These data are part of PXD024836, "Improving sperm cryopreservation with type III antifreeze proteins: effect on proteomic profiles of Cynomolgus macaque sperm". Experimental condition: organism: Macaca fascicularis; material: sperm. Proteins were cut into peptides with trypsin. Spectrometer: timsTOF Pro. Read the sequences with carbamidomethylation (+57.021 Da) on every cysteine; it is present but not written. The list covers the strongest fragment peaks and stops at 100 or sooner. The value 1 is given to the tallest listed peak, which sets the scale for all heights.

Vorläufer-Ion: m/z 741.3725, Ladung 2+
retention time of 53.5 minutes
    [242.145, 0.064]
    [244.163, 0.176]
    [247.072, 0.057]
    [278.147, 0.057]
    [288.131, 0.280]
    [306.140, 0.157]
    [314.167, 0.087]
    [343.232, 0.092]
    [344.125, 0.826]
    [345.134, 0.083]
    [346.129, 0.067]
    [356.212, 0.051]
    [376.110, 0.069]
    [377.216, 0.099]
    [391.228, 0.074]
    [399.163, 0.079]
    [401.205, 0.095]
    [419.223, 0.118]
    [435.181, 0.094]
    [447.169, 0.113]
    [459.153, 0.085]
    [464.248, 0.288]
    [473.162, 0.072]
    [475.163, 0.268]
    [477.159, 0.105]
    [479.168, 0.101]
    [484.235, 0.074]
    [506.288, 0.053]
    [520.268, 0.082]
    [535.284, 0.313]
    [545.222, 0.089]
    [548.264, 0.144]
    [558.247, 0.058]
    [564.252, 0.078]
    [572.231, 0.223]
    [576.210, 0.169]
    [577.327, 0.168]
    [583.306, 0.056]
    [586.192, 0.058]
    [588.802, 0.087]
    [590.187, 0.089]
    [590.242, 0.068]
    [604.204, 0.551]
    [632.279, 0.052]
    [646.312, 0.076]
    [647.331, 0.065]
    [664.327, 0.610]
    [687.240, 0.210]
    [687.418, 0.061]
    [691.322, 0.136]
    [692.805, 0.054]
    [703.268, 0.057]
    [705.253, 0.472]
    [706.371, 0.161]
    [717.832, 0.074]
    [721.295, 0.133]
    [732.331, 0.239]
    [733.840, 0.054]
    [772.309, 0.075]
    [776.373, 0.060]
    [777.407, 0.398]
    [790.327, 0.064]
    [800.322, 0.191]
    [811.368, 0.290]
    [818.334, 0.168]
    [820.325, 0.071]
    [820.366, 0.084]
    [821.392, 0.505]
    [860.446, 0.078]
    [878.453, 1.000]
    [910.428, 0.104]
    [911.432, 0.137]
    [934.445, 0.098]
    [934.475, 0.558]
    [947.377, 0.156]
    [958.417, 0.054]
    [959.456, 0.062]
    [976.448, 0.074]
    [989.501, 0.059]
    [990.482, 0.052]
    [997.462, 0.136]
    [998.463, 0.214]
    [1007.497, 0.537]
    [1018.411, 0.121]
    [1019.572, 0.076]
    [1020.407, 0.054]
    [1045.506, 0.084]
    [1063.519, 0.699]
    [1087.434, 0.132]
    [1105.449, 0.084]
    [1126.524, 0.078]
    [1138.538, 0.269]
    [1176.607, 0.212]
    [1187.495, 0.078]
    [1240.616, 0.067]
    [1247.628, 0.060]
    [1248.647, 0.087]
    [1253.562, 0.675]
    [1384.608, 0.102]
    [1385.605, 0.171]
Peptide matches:
1. FSALELDEAYVPK (99%)
Modified residues: none | Precursor error: -9.8 ppm | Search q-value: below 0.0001 | Observed mass: 1480.730 Da | Peptide ends: one end was not made by the enzyme
Interpreted peaks: 244.163 is y2 +PK, 343.232 is y3 +V, 506.288 is y4 +Y, 577.327 is y5 +A, 706.371 is y6 +E, 821.392 is y7 +D, 934.475 is y8 +L, 1063.519 is y9 +E, 1176.607 is y10 +L, 588.802 is y10²⁺, 1247.628 is y11 +A, 306.140 is b3 +FSA, 419.223 is b4 +L, 548.264 is b5 +E, 776.373 is b7 +LD, 976.448 is b9 +EA, 1045.506 is y9-H2O, 288.131 is b3-H2O, 278.147 is a3, 391.228 is a4, 520.268 is a5, 314.167 is int(ALE), 356.212 is int(LEL), 479.168 is int(DEAY)